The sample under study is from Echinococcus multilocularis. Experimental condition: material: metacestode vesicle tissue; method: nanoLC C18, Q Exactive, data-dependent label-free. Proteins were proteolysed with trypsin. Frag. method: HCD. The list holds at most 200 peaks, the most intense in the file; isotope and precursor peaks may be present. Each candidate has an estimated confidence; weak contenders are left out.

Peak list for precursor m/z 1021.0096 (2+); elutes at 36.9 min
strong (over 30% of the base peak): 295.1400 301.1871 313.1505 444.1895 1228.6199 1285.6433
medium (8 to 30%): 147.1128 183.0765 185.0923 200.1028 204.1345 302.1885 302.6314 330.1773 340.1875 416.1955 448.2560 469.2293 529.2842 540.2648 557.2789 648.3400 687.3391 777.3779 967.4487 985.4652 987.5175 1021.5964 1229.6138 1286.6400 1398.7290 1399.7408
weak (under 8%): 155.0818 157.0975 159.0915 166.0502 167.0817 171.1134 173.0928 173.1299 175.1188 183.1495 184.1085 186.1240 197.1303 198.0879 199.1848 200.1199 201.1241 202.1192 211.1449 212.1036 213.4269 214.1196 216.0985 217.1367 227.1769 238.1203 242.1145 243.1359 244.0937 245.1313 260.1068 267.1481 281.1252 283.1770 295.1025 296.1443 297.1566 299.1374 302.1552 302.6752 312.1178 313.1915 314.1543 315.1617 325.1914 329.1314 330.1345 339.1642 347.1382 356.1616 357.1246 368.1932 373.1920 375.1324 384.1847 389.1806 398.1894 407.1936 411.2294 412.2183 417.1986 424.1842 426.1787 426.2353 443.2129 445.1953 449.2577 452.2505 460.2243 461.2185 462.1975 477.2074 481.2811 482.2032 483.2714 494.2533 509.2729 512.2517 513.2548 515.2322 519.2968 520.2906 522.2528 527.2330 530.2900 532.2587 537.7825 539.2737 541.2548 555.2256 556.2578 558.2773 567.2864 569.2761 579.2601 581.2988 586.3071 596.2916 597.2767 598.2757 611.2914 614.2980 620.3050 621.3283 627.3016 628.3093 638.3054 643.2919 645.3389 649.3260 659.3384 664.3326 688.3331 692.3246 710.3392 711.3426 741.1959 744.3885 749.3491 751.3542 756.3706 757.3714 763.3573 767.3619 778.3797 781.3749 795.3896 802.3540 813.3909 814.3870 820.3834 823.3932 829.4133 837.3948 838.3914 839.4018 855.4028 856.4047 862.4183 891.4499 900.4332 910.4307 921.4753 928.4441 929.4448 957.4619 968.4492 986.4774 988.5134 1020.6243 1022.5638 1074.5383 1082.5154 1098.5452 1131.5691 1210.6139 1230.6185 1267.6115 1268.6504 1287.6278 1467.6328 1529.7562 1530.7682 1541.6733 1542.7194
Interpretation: AQPSQMLGPGSPIEEAFPGK
Confidence: 99%
Next best: none
Mods: none | Monoisotopic mass: 2039.9986 Da | Precursor mass error: +2.9 ppm | Matched intensity: 63% | Protein match: N acetylgalactosamine kinase (A0A068YA71) | Position in protein: 296-315 | Organism: Echinococcus multilocularis | Precursor neutral mass: 2040.005 Da
Fragment assignments:
147.1128,y1
155.0818,internal GP
157.0975,internal PS-CO
167.0817,internal PS-H2O
171.1134,internal LG
183.0765,b2-NH3
183.1495,internal PI-CO
185.0923,internal PS
186.1240,y2-H2O
198.0879,internal SQ-H2O
200.1028,b2
204.1345,y2
211.1449,internal PI
212.1036,internal GPG
216.0985,internal SQ
217.1367,internal ML-CO
242.1145,internal PGS
243.1359,internal IE
245.1313,internal ML
260.1068,internal QM
283.1770,y3-H2O
295.1400,internal QPS-H2O
296.1443,internal QPS-H2O isotope
297.1566,b3
299.1374,internal GPGS
301.1871,y3
302.1552,internal MLG
302.1885,y3 isotope
313.1505,internal QPS
314.1543,internal QPS isotope
339.1642,internal PGSP
340.1875,internal PIE
347.1382,internal SQM
373.1920,internal QML
384.1847,b4
443.2129,internal IEEA
444.1895,internal PSQM
445.1953,internal PSQM isotope
448.2560,y4
449.2577,y4 isotope
452.2505,internal PGSPI
460.2243,internal SQML
469.2293,internal PIEE
512.2517,b5
513.2548,b5 isotope
519.2968,y5
537.7825,y10++
540.2648,internal PIEEA
557.2789,y11-H2O++
614.2980,internal PSQMLG
643.2919,b6
648.3400,y6
687.3391,internal PIEEAF
756.3706,b7
757.3714,b7 isotope
777.3779,y7
778.3797,y7 isotope
795.3896,b8-H2O
813.3909,b8
814.3870,b8 isotope
829.4133,y16++
987.5175,y9
988.5134,y9 isotope
1074.5383,y10
1131.5691,y11
1210.6139,y12-H2O
1228.6199,y12
1229.6138,y12 isotope
1230.6185,y12 2nd isotope
1285.6433,y13
1286.6400,y13 isotope
1398.7290,y14
1399.7408,y14 isotope
1529.7562,y15
1530.7682,y15 isotope